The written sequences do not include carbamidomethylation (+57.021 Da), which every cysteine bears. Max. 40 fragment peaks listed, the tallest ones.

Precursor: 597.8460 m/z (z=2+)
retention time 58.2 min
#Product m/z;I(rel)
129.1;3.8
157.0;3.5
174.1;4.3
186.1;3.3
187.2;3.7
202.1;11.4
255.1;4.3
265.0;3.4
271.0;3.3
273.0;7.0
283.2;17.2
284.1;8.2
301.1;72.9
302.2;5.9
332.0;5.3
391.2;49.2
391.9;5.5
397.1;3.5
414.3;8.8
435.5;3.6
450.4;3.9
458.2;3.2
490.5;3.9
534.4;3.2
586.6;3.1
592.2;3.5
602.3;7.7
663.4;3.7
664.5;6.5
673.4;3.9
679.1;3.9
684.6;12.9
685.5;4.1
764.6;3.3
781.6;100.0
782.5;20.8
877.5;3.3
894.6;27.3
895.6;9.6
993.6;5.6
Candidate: NSVLPPEVLAR 0.99
Modifications: none; Chemical formula: C53H91N15O16; Share of listed intensity explained: 77%; Species: Methylorubrum extorquens
Ions assigned: 174.1 = a2, 202.1 = b2, 283.2 = b3-H2O, 301.1 = b3, 391.2 = y7²⁺, 397.1 = b4-NH3, 414.3 = b4, 458.2 = y4, 684.6 = y6, 685.5 = y6 M+1, 764.6 = y7-NH3, 781.6 = y7, 782.5 = y7 M+1, 877.5 = y8-NH3, 894.6 = y8, 895.6 = y8 M+1, 993.6 = y9

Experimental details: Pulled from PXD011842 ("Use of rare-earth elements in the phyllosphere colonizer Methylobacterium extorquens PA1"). Source species: Methylorubrum extorquens PA1. Digestion protease: trypsin. Spectra from Orbitrap Fusion, fragmentation method HCD. Fragments were measured at unit resolution, so match them within 0.5 m/z.